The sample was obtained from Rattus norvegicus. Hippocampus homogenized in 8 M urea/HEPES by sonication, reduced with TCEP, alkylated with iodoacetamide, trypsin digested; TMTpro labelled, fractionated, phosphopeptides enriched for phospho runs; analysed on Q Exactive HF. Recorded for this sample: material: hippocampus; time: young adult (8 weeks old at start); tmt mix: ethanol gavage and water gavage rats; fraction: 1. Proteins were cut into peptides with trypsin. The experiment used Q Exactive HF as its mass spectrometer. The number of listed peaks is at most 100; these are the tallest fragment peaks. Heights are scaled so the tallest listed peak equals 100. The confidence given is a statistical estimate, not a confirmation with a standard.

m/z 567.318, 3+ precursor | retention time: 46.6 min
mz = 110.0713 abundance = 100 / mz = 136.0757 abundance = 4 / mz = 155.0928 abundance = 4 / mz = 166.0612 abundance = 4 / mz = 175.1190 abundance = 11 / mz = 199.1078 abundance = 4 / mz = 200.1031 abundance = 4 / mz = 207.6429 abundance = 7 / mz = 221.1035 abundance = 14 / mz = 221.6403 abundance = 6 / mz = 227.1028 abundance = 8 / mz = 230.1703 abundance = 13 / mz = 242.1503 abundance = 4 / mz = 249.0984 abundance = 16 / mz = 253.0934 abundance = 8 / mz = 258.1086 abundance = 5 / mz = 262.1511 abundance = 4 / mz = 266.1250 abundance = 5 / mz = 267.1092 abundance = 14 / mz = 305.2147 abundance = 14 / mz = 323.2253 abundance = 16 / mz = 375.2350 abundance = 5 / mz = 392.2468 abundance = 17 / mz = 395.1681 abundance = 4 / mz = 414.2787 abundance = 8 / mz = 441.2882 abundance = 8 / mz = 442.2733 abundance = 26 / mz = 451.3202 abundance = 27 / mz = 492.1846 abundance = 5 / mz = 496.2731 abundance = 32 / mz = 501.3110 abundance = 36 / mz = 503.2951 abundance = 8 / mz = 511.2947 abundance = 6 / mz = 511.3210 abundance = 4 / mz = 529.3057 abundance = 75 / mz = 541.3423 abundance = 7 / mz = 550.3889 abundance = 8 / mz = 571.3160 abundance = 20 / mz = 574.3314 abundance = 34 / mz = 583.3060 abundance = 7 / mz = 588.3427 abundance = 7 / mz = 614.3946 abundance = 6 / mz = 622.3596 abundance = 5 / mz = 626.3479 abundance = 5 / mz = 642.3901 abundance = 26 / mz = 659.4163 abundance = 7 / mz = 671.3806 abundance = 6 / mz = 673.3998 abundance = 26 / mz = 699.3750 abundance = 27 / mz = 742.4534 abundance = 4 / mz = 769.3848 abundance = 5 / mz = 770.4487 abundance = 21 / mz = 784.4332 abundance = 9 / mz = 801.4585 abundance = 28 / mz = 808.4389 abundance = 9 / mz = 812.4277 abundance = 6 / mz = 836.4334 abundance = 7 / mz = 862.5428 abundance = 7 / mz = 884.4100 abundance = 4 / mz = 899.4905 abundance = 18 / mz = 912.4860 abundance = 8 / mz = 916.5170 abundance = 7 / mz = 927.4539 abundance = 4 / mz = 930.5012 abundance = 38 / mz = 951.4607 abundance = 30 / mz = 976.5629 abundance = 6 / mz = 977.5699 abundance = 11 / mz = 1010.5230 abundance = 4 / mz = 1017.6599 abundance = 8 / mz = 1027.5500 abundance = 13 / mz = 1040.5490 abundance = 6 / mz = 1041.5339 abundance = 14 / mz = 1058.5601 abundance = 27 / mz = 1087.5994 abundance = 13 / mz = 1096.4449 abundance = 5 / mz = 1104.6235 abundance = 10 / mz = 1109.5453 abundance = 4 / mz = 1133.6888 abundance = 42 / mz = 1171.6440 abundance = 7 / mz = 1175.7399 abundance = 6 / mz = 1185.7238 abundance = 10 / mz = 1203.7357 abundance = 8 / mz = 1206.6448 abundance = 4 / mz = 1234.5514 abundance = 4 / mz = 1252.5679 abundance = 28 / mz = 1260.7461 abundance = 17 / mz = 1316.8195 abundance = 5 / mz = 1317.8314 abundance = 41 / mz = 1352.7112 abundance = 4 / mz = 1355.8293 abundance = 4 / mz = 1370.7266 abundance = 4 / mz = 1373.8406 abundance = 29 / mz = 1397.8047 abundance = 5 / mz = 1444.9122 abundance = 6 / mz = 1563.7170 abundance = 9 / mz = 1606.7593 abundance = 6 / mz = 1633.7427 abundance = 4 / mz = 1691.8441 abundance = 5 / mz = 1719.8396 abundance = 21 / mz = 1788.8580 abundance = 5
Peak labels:
175.1190,y1
262.1511,y2
375.2350,y3
503.2951,y4
574.3314,y5
673.3998,y6
801.4585,y7
930.5012,y8
1058.5601,y9
1171.6440,y10
392.2468,b1
529.3057,b2
642.3901,b3
770.4487,b4
899.4905,b5
1027.5500,b6
784.4332,y7-NH3
912.4860,y8-H2O
1040.5490,y9-H2O
1041.5339,y9-NH3
511.2947,b2-H2O
1010.5230,b6-NH3
501.3110,a2
614.3946,a3
742.4534,a4
200.1031,int(AQ)
242.1503,int(LQ)
258.1086,int(QE)
110.0713,H immonium
305.2147,tag ion
Assignment: [TMTpro]-SHLQEQVAQLSR
Match probability: 99%
Runners-up: n/a
Mods: a TMTpro tag on the N-terminus; Elemental formula: C66[13C]7H123N21[15N]2O23; Monoisotopic mass: 1698.9338 Da; Bonds covered: 11 of 11; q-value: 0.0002; Protein match: Ciliary rootlet coiled-coil, rootletin (Crocc, A0A8I5ZN13); Location: 832-843; Protein's organism: Rattus norvegicus